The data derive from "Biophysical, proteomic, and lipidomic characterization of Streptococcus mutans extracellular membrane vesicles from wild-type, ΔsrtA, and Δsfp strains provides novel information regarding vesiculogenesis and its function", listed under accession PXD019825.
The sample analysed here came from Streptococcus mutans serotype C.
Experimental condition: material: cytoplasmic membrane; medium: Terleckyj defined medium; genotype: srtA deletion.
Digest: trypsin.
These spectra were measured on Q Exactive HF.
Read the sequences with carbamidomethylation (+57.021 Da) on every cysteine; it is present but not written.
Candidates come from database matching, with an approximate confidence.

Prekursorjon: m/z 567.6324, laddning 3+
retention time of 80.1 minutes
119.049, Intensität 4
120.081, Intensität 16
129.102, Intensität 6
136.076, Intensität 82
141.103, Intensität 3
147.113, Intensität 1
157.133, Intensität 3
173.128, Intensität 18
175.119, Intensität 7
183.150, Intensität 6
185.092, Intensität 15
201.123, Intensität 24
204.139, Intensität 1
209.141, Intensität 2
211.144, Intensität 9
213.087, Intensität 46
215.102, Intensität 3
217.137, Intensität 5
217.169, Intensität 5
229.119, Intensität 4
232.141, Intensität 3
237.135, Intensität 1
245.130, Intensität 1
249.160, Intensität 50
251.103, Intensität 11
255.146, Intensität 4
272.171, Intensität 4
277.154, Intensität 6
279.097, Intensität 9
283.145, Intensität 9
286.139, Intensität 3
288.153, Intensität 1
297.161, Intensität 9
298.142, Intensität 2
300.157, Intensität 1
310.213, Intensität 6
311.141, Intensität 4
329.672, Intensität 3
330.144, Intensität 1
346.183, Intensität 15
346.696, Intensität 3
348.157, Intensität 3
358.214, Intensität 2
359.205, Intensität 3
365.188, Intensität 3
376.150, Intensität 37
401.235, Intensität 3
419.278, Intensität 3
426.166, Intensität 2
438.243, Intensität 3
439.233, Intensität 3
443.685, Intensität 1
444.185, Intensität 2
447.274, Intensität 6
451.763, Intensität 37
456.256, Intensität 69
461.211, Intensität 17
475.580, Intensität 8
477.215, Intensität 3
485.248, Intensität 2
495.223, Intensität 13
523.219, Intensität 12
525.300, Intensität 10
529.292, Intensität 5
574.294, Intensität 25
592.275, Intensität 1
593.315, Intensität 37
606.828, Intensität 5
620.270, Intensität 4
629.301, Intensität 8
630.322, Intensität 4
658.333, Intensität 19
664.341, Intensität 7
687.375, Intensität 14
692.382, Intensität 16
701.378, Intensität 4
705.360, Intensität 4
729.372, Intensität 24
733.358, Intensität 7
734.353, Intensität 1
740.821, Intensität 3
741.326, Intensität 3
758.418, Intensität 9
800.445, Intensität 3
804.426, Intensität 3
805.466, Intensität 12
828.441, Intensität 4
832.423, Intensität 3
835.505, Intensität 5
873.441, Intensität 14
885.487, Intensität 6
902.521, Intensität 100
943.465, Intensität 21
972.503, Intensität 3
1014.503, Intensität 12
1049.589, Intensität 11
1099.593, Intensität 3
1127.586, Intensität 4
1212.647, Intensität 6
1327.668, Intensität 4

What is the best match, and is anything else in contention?
YLPDYFPLVHPSPR, probability 99%

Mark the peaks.
175.119 = y1, 272.171 = y2, 359.205 = y3, 456.256 = y4, 593.315 = y5, 297.161 = y5++, 692.382 = y6, 346.696 = y6++, 805.466 = y7, 902.521 = y8, 451.763 = y8++, 1049.589 = y9, 525.300 = y9++, 1212.647 = y10, 606.828 = y10++, 1327.668 = y11, 664.341 = y11++, 475.580 = y12+++, 277.154 = b2, 255.146 = y2-NH3, 438.243 = y4-H2O, 439.233 = y4-NH3, 288.153 = y5-H2O++, 885.487 = y8-NH3, 249.160 = a2, 183.150 = internal LP-CO, 185.092 = internal PS, 209.141 = internal VH-CO, 211.144 = internal LP, 213.087 = internal PD, 237.135 = internal VH, 245.130 = internal FP, 251.103 = internal DY-CO, 279.097 = internal DY, 283.145 = internal YF-CO, 310.213 = internal PLV, 311.141 = internal YF, 358.214 = internal FPL, 376.150 = internal PDY, 426.166 = internal DYF, 447.274 = internal PLVH, 523.219 = internal PDYF, 620.270 = internal PDYFP, 733.358 = internal PDYFPL, 120.081 = immonium F, 136.076 = immonium Y